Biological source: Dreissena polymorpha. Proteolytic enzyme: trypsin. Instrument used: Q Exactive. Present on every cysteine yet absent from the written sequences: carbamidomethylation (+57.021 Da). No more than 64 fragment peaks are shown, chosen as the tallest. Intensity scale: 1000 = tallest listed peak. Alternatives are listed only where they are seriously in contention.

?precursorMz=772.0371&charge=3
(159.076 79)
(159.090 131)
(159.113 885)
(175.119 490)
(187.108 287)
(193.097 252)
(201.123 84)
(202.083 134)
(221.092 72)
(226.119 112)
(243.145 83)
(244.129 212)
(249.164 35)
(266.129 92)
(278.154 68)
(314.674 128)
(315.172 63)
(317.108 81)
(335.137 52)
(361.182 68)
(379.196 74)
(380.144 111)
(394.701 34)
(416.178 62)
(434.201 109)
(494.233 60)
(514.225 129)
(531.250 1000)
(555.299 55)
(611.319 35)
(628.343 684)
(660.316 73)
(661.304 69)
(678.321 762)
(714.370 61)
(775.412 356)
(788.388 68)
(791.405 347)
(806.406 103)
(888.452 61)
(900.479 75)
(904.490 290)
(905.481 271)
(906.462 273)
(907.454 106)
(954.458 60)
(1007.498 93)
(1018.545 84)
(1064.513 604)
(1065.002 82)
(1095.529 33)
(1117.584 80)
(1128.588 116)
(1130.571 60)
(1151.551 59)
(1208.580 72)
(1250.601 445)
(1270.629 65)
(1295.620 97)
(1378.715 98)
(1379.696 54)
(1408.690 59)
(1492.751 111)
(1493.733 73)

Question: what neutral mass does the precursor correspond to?
First m/z − 1.00728, then × 3: 2313.089 Da.

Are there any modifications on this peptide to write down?
No, none.

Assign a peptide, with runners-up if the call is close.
{"SVGYNSDVNKWCLIFPGSDR": 0.99}

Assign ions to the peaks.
{"immonium W": 159.090, "a2+": 159.113, "y1+": 175.119, "b2+": 187.108, "int(GY-CO)": 193.097, "int(NS)": 202.083, "int(GY)": 221.092, "b3-H2O+": 226.119, "int(NK)": 243.145, "b3+": 244.129, "y5++": 266.129, "int(NSD)": 317.108, "int(GYN)": 335.137, "int(NSDV)": 416.178, "y4+": 434.201, "y5-NH3+": 514.225, "y5+": 531.250, "y6-H2O+": 660.316, "y6-NH3+": 661.304, "y6+": 678.321, "y7+": 791.405, "y8+": 904.490, "y16++": 954.458, "b10+": 1064.513, "y11+": 1378.715, "y12+": 1492.751}
Looks chimeric with: KDLYANTVLSGGSTMFPGIADR, 3+, precursor 771.72. Ions: y3+ 361.182, y6+ 628.343, y7+ 775.412, b7+ 806.406, y9+ 1007.498, y11+ 1151.551, y12+ 1208.580, y14+ 1408.690